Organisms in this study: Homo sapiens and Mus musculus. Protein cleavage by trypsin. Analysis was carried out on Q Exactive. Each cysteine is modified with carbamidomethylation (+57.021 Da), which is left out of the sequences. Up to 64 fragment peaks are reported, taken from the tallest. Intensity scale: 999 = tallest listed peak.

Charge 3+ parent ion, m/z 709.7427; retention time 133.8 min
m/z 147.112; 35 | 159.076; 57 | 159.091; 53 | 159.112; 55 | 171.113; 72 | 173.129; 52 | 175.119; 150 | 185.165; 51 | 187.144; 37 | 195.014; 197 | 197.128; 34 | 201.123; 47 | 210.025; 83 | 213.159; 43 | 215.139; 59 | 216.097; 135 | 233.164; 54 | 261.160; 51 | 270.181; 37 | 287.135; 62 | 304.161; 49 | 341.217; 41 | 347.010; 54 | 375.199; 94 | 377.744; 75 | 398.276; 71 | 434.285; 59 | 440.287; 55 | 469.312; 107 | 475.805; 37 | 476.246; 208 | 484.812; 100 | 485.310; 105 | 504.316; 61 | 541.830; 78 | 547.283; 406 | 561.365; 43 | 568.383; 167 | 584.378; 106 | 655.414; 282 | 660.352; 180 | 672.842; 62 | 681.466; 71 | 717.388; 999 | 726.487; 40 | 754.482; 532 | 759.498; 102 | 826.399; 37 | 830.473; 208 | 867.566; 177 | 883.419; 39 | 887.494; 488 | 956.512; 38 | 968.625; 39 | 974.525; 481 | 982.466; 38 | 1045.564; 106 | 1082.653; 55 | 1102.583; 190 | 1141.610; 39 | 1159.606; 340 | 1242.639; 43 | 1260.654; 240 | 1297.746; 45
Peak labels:
ion	m/z
y1 +R	175.119
y2 +E	304.161
y3 +A	375.199
y4 +T	476.246
y5 +A	547.283
y7 +GL	717.388
y8 +L	830.473
y9 +G	887.494
y10 +S	974.525
y11 +A	1045.564
y12 +G	1102.583
y13 +G	1159.606
y14 +T	1260.654
b5	485.310
b6 +V	584.378
b7 +A	655.414
b8 +V	754.482
b8++	377.744
b9 +I	867.566
b9++	434.285
b10++ +T	484.812
b12 +GG	1082.653
b12++	541.830
b15 +ASG	1297.746
y2-NH3	287.135
y10-H2O	956.512
y14-H2O	1242.639
b10-H2O++	475.805
b11-H2O++	504.316
a2	159.112
a8	726.487
int TG	159.076
int GL	171.113
int LV-CO	185.165
int IT-CO	187.144
int IT-H2O	197.128
int LV	213.159
int IT	215.139
int TGG	216.097
int GLV	270.181
int GLVA	341.217
int VKGL	398.276
Best hit: SVKGLVAVITGGASGLGLATAER
Estimated probability: 0.99
Other candidates: none found
Modified residues: none
Molecular formula: C92H163N27O30
Monoisotopic mass: 2126.2059 Da
Precursor mass error: +0.2 ppm
Intensity explained: 80%
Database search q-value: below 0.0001
Precursor neutral mass: 2126.206 Da